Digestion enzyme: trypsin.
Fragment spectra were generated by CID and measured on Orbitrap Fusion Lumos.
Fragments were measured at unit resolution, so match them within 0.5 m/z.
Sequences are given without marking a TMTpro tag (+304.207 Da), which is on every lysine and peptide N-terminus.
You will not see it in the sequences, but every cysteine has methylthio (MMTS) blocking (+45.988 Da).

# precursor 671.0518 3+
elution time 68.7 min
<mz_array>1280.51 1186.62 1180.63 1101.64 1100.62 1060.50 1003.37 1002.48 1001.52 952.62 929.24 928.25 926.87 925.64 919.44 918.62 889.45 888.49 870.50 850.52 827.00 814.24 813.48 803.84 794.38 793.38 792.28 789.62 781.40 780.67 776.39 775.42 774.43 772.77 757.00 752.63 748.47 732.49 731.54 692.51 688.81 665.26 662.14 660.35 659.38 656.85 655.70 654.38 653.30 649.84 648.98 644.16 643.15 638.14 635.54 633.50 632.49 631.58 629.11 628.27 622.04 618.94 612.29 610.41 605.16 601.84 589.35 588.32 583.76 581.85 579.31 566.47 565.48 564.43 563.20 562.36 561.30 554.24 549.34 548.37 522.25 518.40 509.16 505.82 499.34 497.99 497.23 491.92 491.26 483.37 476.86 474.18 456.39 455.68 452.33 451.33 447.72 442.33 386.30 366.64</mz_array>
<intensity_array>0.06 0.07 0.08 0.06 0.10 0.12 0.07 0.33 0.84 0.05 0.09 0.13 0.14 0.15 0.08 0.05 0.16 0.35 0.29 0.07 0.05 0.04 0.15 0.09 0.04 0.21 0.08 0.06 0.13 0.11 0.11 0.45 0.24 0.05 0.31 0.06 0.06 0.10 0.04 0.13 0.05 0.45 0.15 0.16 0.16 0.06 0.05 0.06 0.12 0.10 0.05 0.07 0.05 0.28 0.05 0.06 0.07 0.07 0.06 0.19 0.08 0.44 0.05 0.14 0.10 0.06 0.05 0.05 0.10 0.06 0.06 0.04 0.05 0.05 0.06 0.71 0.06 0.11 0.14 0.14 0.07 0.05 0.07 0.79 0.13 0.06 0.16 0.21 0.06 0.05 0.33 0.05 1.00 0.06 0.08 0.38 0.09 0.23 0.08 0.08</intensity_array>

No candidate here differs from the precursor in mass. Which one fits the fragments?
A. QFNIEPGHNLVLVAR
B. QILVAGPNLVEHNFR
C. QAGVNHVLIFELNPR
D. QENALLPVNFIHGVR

C, sequence QAGVNHVLIFELNPR. b and y ions matched in the spectrum: 3 for A, 4 for B, 20 for C and 5 for D.

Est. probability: 0.99
Identified fragments:
y3	386.30
y11^3+	451.33
b6^2+	456.39
y4	499.34
b7^2+	505.82
b3	561.30
b8^2+	562.36
b9^2+	618.94
y5	628.27
y5 13C	629.11
p-H2O^3+	665.26
b10^2+	692.51
b11^2+	757.00
b5	774.43
y6	775.42
y6 13C	776.39
b12^2+	813.48
b13^2+ or y7-H2O	870.50
y7	888.49
y7 13C	889.45
y8	1001.52
y8 13C	1002.48
y9	1100.62
y9 13C	1101.64